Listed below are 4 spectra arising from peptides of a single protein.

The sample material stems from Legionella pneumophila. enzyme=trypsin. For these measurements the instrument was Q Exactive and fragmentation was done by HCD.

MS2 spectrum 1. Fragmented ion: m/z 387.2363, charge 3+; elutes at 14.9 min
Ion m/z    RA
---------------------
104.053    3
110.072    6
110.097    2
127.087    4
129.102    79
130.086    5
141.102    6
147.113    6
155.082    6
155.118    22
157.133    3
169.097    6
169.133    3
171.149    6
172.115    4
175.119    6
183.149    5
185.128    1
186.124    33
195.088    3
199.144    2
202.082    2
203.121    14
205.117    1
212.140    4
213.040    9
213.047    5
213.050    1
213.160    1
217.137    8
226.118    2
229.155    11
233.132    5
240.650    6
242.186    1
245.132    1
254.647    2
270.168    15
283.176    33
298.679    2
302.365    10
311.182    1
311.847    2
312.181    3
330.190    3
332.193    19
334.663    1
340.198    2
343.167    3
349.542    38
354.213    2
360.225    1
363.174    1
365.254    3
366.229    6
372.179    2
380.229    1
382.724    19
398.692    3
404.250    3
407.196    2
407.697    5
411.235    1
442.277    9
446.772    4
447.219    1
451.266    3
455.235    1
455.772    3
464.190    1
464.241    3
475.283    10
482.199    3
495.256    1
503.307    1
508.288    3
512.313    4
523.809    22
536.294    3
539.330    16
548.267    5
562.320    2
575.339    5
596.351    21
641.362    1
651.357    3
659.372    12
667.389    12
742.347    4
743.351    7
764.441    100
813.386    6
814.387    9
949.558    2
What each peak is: 183.15 = a(2), 226.12 = int. PAG, 229.16 = y(2), 270.17 = y(5) 2+, 283.18 = int. PGK, 298.68 = y(6) 2+, 311.18 = int. PGR, 349.54 = y(11) 3+, 354.21 = int. GKPA, 380.23 = int. PGKP, 382.72 = y(8) 2+, 442.28 = y(4), 446.77 = y(9) 2+, 451.27 = int. PGKPA, 475.28 = y(10) 2+, 508.29 = int. PGKPAG, 523.81 = y(11) 2+, 536.29 = int. PAGPGR, 539.33 = y(5), 596.35 = y(6), 667.39 = y(7), 764.44 = y(8), 949.56 = y(10)
Best match: LPGKPAGPGRPL
Probability correct: 99%
Not ruled out: n/a

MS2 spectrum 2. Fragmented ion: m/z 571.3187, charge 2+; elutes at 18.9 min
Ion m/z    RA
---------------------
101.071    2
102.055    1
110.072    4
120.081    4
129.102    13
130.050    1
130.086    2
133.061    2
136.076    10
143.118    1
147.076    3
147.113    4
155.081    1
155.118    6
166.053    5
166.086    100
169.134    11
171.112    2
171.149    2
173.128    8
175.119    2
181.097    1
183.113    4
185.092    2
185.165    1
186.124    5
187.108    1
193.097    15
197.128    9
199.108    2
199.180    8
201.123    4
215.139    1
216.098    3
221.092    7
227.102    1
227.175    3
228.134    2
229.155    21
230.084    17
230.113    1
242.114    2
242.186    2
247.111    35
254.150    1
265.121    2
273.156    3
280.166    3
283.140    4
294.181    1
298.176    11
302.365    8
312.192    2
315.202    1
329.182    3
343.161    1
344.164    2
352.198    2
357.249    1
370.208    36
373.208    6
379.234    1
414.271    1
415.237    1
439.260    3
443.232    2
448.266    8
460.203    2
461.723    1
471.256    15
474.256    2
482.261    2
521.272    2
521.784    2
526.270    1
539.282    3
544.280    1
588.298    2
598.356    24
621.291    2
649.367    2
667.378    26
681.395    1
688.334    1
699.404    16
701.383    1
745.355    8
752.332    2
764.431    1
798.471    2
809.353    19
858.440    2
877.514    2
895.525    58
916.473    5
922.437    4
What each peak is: 183.11 = b(2)-CH4SO, 229.16 = y(2), 242.11 = int. PSG, 247.11 = b(2), 273.16 = int. SGK, 280.17 = b(3)-CH4SO, 298.18 = int. PVT, 343.16 = int. TPSG, 344.16 = b(3), 357.25 = y(3), 370.21 = int. PSGK, 379.23 = b(4)-CH4SO, 414.27 = y(4), 415.24 = a(4), 439.26 = y(9)-H2O 2+, 443.23 = b(4), 448.27 = y(9) 2+, 482.26 = int. PVTPS, 521.78 = y(10) 2+, 526.27 = b(5)-H2O, 539.28 = int. PVTPSG, 544.28 = b(5), 598.36 = y(6), 681.40 = y(7)-H2O, 699.40 = y(7), 798.47 = y(8), 877.51 = y(9)-H2O, 895.53 = y(9)
Best match: VM[Oxidation]PVTPSGKPL
Probability correct: 99%
Not ruled out: n/a

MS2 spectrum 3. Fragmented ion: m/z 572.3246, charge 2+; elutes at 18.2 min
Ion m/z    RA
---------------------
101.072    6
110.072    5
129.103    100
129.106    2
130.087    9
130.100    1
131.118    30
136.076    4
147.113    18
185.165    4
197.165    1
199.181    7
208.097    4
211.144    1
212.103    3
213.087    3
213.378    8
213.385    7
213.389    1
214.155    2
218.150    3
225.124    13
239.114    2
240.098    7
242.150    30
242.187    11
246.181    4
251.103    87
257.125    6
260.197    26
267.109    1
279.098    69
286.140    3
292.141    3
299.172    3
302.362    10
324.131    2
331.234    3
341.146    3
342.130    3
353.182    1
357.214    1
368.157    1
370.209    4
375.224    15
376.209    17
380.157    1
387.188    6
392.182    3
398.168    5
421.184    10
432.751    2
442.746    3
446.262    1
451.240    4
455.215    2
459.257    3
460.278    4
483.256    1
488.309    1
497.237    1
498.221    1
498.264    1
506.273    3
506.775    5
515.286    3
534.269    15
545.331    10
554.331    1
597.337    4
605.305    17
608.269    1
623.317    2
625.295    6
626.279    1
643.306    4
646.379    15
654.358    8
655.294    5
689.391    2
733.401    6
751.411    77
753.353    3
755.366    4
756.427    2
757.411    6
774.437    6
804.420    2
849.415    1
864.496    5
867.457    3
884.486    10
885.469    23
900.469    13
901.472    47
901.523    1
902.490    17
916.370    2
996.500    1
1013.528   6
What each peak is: 101.07 = imm. Q, 129.10 = y(1)-H2O, 130.09 = y(1)-NH3, 147.11 = y(1), 214.16 = a(2), 225.12 = b(2)-NH3, 242.15 = b(2), 242.19 = y(2)-H2O, 260.20 = y(2), 286.14 = int. GID, 353.18 = b(3)-NH3, 357.21 = y(3)-H2O, 370.21 = b(3), 375.22 = y(3), 387.19 = int. TGID, 442.75 = y(8)-H2O 2+, 488.31 = y(4), 498.26 = b(4), 506.78 = y(9)-H2O 2+, 545.33 = y(5), 646.38 = y(6), 751.41 = b(7)-H2O, 756.43 = y(7)-H2O, 757.41 = y(7)-NH3, 774.44 = y(7), 884.49 = y(8)-H2O, 885.47 = y(8)-NH3, 902.49 = y(8), 1013.53 = y(9)-NH3
Best match: LQQQTGIDLK
Probability correct: 99%
Not ruled out: n/a

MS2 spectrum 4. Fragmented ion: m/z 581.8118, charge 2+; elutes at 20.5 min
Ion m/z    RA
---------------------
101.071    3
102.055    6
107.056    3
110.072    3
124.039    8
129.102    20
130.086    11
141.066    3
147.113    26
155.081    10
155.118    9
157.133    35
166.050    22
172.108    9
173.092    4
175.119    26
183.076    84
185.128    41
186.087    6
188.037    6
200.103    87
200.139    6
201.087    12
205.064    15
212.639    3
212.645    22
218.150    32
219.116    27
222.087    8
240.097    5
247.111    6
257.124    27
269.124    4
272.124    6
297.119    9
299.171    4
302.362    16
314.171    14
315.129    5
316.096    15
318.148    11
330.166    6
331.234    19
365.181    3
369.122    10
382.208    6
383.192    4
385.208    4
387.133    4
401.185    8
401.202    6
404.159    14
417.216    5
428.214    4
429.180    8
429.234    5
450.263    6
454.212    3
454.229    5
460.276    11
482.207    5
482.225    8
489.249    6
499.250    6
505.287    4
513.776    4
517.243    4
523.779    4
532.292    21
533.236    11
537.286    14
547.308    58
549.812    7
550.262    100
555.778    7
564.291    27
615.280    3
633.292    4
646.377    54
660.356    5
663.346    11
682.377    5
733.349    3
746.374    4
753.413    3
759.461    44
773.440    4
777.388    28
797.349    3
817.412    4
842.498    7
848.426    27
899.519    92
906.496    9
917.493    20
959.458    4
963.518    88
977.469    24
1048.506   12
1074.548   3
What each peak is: 101.07 = imm. Q, 102.06 = imm. E, 129.10 = y(1)-H2O, 130.09 = y(1)-NH3, 147.11 = y(1), 172.11 = a(2), 183.08 = b(2)-NH3, 200.10 = b(2), 200.14 = y(2)-H2O, 218.15 = y(2), 240.10 = b(3)-NH3, 257.12 = b(3), 314.17 = int. ELA, 318.15 = int. GM[Oxidation]I, 330.17 = int. SEL, 331.23 = y(3), 387.13 = b(4)-NH3, 401.20 = int. SELA, 404.16 = b(4), 417.22 = int. GM[Oxidation]IV, 429.23 = int. IVSE, 460.28 = y(4), 489.25 = a(5), 517.24 = b(5), 537.29 = y(10)-H2O 2+, 547.31 = y(5), 549.81 = parent-CH4SO 2+, 646.38 = y(6), 759.46 = y(7), 842.50 = y(8)-CH4SO, 899.52 = y(9)-CH4SO, 906.50 = y(8), 963.52 = y(9), 1074.55 = y(10)-NH3
Best match: AQGM[Oxidation]IVSELAK
Probability correct: 99%
Not ruled out: n/a

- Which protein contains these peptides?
  D-alanyl-D-alanine carboxypeptidase (dacB, A0A128MI71).

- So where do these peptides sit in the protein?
  AQGMIVSELAK (257-267), LQQQTGIDLK (341-350), LPGKPAGPGRPL (448-459), VMPVTPSGKPL (564-574).

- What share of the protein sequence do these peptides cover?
  44 of 597 residues (7%).